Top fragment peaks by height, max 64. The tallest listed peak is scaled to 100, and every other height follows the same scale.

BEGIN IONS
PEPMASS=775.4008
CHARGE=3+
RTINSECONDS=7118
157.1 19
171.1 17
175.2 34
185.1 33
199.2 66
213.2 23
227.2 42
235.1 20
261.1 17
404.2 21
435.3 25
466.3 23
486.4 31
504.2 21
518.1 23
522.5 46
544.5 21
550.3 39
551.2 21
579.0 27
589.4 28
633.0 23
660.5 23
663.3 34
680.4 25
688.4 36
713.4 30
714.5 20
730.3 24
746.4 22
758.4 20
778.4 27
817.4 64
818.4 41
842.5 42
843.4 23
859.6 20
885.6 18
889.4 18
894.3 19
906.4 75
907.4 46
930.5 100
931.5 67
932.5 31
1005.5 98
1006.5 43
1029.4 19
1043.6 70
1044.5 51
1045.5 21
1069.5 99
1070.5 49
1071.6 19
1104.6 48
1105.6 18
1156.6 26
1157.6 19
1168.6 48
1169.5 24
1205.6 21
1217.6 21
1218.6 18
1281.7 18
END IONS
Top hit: ALEM(ox)GAVEILIVYENLDIM(ox)R
ID confidence: 99%
Modified residues: oxidation on M4 and oxidation on M19; Formula: C102H170N24O33S2; Precursor error: +0.1 ppm; Observed mass: 2323.181 Da
Peaks accounted for:
mz,ion
157.1,a2 or y1-H2O
175.2,y1
185.1,b2
435.3,y3
518.1,b5
522.5,b10^2
550.3,y4
579.0,b11^2
589.4,b6
663.3,y5
688.4,b7
817.4,b8
818.4,b8 iso1
859.6,y14-H2O^2
889.4,y7-NH3
906.4,y7
907.4,y7 iso1
930.5,b9
931.5,b9 iso1
1043.6,b10
1044.5,b10 iso1
1069.5,y8
1156.6,b11
1157.6,b11 iso1
1168.6,y9
1169.5,y9 iso1
1281.7,y10

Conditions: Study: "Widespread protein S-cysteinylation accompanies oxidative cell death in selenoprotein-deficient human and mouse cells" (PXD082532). Species in the dataset: Homo sapiens and Mus musculus. Recorded for this sample: extract: in-gel tryptic digest. Enzymatic digestion was performed using trypsin. For these measurements the instrument was Orbitrap Fusion Lumos and fragmentation was done by HCD. Fragment tolerance: 0.5 m/z.